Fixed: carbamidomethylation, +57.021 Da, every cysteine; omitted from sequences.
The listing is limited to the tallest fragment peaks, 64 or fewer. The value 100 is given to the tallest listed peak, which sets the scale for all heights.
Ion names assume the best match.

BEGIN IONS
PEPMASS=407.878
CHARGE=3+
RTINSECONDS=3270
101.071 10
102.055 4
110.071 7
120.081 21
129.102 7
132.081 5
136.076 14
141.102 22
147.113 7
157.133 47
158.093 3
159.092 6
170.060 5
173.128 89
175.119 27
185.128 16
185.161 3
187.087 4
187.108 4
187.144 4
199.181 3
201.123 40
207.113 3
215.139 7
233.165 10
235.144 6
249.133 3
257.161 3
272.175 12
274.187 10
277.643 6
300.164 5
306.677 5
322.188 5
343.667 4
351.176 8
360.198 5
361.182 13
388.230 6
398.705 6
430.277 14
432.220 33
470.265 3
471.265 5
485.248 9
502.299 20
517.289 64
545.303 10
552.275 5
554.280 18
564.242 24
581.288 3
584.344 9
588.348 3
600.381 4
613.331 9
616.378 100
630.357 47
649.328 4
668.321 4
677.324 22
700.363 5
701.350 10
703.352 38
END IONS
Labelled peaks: 102.055 (immonium E); 136.076 (immonium Y); 158.093 (y(1)-NH3); 175.119 (y(1)); 361.182 (y(3)); 432.220 (y(4)); 545.303 (y(5)); 564.242 (b(4)); 649.328 (a(5)); 677.324 (b(5))
Shortlist:
1. DRYEIIAGER [firm, 99%]
Modified residues: none
Elemental formula: C52H84N16O18
Share of listed intensity explained: 17%
Precursor neutral mass: 1220.612 Da

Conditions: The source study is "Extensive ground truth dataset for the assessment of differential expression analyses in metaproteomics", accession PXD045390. The proteins had been digested by trypsin. Mass spectrometer Orbitrap Exploris 480, fragmentation HCD.